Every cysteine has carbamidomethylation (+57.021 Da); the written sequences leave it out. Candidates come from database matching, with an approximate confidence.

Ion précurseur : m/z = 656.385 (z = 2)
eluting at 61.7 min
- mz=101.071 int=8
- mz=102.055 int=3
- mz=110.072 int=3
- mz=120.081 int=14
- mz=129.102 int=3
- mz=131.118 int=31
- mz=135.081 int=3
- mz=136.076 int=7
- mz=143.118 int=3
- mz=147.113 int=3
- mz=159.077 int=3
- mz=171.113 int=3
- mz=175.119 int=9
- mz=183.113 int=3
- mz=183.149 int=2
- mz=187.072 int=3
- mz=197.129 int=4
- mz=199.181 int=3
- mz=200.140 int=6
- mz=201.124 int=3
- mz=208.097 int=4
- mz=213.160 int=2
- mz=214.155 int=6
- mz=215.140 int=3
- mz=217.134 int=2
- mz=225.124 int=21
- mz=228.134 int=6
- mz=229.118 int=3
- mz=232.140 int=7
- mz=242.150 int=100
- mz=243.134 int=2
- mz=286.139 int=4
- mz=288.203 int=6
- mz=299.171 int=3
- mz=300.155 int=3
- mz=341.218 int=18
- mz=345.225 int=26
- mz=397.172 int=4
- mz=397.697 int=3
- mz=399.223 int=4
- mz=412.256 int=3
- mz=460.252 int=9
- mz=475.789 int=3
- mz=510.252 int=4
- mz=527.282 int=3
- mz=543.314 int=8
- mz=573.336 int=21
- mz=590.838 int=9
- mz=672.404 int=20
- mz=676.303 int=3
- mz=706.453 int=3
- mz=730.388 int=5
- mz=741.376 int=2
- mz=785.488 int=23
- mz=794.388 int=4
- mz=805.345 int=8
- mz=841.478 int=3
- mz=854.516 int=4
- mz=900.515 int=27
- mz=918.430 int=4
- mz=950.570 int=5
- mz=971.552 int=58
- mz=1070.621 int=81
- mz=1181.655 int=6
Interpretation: IQVADLVLDLGR [confident, 99%]
Modifications: none; Calculated monoisotopic mass: 1310.7558 Da; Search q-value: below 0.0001; Neutral mass: 1310.755 Da; Order not shown by the fragments: I1-Q2
Assigned peaks:
y1: 175.119
y2: 232.140
y3: 345.225
y4: 460.252
y5: 573.336
y6: 672.404
y7: 785.488
y8: 900.515
y9: 971.552
y10: 1070.621
b2: 242.150
b3: 341.218
b4: 412.256
b5: 527.282
y11-NH3: 1181.655
y11-H2O 2+: 590.838
b2-NH3: 225.124
b5-NH3: 510.252
a2: 214.155
int(VA-CO): 143.118
int(AD-CO): 159.077
int(VA): 171.113
int(AD): 187.072
int(QV-CO): 200.140
int(DL-CO): 201.124
int(LV): 213.160
int(QV): 228.134
int(DL): 229.118
int(VAD): 286.139
int(QVA): 299.171
int(ADL): 300.155
int(VADL): 399.223
imm Q: 101.071

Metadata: The analysed material came from Cupriavidus necator H16. The sample: strain: H16 (DSM 428); genome: GCA_000009285.2; material: whole cells; setting: chemostat steady state; medium: minimal medium, ammonium limitation (fructose carbon source); dilution rate: 0.25 per hour. enzyme=trypsin. Instrument = Q Exactive HF; fragmentation = HCD.